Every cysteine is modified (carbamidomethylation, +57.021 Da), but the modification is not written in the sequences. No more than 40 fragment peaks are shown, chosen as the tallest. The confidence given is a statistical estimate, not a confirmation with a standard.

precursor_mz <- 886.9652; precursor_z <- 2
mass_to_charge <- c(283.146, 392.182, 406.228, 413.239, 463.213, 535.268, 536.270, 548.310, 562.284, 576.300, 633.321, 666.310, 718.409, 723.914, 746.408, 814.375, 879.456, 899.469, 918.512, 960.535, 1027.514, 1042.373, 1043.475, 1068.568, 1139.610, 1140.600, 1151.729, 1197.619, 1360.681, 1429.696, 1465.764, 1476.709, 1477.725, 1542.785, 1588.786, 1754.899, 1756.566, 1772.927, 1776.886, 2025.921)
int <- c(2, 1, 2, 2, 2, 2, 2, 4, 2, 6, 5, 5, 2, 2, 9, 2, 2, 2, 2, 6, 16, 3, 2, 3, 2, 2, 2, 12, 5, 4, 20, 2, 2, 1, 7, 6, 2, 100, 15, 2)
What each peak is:
- 406.228: y4
- 535.268: y5
- 666.310: y6
- 1027.514: y8
- 1140.600: y9
- 1197.619: y10
- 1360.681: y11
- 1588.786: y13
- 413.239: b4
- 576.300: b5
- 633.321: b6
- 746.408: b7
- 960.535: b8
- 562.284: y9-NH3++
- 548.310: a5
- 718.409: a7
- 392.182: internal LDY
Proposed peptides:
1. LALDYGIK(hib)FMETSAK - very likely, 90%
Precursor error: +5.2 ppm
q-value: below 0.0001
Precursor neutral mass: 1771.916 Da

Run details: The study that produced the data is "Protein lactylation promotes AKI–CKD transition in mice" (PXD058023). Organism of origin: Mus musculus. Recorded for this sample: material: kidney. Cleavage enzyme: trypsin. Mass spectrometer: timsTOF Pro. Processing: isotope clusters collapsed and converted to charge 1; other peaks left as measured.